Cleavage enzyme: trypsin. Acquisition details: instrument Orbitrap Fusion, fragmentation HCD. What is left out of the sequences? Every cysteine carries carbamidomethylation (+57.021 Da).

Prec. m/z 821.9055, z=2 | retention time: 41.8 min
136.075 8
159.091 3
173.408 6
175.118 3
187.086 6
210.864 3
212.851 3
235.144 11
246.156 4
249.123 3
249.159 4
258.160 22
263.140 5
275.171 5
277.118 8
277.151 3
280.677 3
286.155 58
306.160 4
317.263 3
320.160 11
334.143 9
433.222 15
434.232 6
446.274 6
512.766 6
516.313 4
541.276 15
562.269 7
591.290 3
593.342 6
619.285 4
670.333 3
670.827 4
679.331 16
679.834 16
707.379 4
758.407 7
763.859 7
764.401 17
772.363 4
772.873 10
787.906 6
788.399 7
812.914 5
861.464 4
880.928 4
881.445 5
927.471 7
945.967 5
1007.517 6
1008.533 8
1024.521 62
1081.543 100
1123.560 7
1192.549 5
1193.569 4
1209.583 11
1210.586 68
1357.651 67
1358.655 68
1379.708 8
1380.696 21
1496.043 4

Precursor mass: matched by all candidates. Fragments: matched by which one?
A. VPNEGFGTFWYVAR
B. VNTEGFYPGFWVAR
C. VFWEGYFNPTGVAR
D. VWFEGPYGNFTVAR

Answer: D (VWFEGPYGNFTVAR). Counting the matched b and y ions gives 3 for A, 3 for B, 12 for C and 19 for D.

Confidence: high
Fragment annotation: y1 (175.12); y2 (246.16); y4 (446.27); y5 (593.34); y6 (707.38); y7 (764.40); y8 (927.47); y9 (1024.52); y9 2+ (512.77); y10 (1081.54); y10 2+ (541.28); y11 (1210.59); y12 (1357.65); y12 2+ (679.33); y13 2+ (772.36); b2 (286.16); b3 (433.22); b4 (562.27); b5 (619.29); y11-NH3 (1193.57); y12-H2O 2+ (670.33); y12-NH3 2+ (670.83); y13-NH3 2+ (763.86); a2 (258.16); a5 (591.29); p-H2O 2+ (812.91); int(FT) (249.12); int(FE) (277.12); int(FEG) (334.14); Y immonium (136.08); W immonium (159.09); y12 2+ isotope (679.83); y12 isotope (1358.66)